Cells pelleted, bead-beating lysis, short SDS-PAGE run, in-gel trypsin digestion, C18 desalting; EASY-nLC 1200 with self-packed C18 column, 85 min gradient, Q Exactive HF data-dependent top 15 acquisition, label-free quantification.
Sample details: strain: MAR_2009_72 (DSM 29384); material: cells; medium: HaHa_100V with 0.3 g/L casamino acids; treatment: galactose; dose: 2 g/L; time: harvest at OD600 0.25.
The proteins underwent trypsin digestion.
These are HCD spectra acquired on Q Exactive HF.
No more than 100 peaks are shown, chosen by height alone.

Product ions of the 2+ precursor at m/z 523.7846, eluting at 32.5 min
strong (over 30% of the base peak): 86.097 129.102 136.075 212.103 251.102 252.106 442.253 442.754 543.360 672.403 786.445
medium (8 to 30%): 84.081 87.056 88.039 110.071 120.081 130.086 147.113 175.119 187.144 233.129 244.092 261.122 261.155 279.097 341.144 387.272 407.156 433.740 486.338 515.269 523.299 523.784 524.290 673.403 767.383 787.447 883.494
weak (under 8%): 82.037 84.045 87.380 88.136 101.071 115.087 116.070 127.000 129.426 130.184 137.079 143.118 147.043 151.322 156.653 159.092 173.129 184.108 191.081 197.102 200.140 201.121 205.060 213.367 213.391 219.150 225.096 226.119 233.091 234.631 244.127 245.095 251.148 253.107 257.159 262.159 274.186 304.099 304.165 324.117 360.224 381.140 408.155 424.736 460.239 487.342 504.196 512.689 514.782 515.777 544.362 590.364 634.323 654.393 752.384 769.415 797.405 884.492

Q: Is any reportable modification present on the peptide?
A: None to report.

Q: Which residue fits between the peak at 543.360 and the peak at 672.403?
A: It works out to 129.043, which fits glutamate (E) (residue mass 129.043).

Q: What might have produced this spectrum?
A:
* YPNEGVIVR	0.99

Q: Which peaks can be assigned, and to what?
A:
- 442.253: y8++
- 136.075: immonium Y
- 786.445: y7
- 543.360: y5
- 86.097: immonium L/I
- 672.403: y6
- 442.754: y8++ 13C
- 212.103: int(PN)
- 175.119: y1
- 387.272: y3
- 233.129: a2
- 883.494: y8
- 787.447: y7 13C
- 244.092: int(NE)
- 261.122: b2
- 523.784: prec++
- 515.269: prec-NH3++
- 341.144: int(PNE)
- 486.338: y4
- 433.740: y8-NH3++
- 673.403: y6 13C
- 87.056: immonium N
- 769.415: y7-NH3
- 137.079: immonium Y 13C
- 274.186: y2
- 544.362: y5 13C
- 245.095: int(NE) 13C
- 654.393: y6-H2O
- 84.045: immonium E-H2O
- 184.108: int(PN-CO)
- 884.492: y8 13C
- 257.159: y2-NH3
- 487.342: y4 13C
- 514.782: prec-H2O++